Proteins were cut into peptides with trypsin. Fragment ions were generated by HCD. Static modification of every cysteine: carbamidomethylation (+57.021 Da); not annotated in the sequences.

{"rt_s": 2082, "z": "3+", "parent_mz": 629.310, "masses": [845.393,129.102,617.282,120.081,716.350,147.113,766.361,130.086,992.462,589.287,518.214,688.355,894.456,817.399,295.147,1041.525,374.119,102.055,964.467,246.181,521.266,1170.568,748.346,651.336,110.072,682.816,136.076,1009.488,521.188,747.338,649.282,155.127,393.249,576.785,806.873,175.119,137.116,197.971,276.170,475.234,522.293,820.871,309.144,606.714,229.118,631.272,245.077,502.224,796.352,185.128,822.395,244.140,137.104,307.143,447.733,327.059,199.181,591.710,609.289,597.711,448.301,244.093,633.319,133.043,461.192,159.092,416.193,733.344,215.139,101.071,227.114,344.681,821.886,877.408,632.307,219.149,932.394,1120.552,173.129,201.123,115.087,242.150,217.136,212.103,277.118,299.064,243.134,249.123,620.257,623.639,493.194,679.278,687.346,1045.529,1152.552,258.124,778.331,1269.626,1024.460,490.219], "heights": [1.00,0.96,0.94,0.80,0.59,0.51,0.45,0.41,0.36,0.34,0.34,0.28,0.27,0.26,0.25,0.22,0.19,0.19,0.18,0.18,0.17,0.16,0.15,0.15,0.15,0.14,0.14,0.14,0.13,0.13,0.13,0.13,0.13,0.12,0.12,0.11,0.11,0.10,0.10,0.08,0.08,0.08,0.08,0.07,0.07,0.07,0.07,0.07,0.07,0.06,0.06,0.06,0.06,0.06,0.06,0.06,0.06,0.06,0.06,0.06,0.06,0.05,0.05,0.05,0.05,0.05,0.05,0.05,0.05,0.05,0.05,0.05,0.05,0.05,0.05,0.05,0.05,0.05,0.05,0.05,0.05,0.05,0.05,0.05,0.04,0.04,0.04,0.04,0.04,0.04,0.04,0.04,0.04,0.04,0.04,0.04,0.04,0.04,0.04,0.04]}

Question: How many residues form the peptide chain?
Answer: Length: 16 residues.

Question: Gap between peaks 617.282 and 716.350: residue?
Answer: Difference 99.068, in line with valine (V) (residue mass 99.068).

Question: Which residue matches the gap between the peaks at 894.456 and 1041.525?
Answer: Here the gap is 147.069, a match for phenylalanine (F) with its residue mass of 147.068.

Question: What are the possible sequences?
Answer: SRGCGVVEFKDEEFVK (99%)

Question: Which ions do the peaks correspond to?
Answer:
102.055  imm(E)
120.081  imm(F)
129.102  y1-H2O
130.086  y1-NH3
133.043  imm(C(cam))
147.113  y1
201.123  VE-CO internal
227.114  b2-NH3
229.118  VE internal
244.140  b2
245.077  DE internal
246.181  y2
249.123  EF-CO internal
276.170  FK internal
277.118  EF internal
309.144  b6++
374.119  DEE internal
393.249  y3
416.193  CGVV internal
447.733  y7++
461.192  b4
490.219  a5
518.214  b5
521.188  DEEF internal
521.266  y8++
522.293  y4
576.785  y9-H2O++
589.287  a6
609.289  b11-H2O++
617.282  b6
623.639  p-NH3+++
633.319  y5-H2O
651.336  y5
682.816  b12++
688.355  a7
716.350  b7
747.338  b13++
748.346  y6-H2O
766.361  y6
817.399  a8
820.871  b14++
821.886  y14++
822.395  y14++ M+1
845.393  b8
894.456  y7
964.467  a9
992.462  b9
1041.525  y8
1120.552  b10
1152.552  y9-H2O
1170.568  y9
1269.626  y10

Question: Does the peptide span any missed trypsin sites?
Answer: 2, on the C-terminal side of R2 and K10.